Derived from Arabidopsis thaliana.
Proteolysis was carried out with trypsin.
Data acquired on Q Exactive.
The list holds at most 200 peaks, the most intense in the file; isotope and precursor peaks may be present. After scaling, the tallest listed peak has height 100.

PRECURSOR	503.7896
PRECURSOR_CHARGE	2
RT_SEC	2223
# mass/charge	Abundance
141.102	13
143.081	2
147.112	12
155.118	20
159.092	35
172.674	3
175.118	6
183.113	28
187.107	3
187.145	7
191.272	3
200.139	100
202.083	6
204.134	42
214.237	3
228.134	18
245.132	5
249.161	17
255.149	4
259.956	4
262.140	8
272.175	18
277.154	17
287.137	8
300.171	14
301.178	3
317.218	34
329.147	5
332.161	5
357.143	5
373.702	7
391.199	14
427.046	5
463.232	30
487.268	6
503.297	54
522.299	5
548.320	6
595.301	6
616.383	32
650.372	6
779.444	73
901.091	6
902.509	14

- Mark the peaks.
  200.14,a2
779.44,y6
204.13,y2
159.09,imm W
317.22,y3
616.38,y5
463.23,internal YIW
228.13,b2
272.18,internal IW-CO
249.16,internal LY-CO
277.15,internal LY
300.17,internal IW
391.20,b3
147.11,y1
187.11,y2-NH3

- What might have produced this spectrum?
  NLYIWIGK 0.98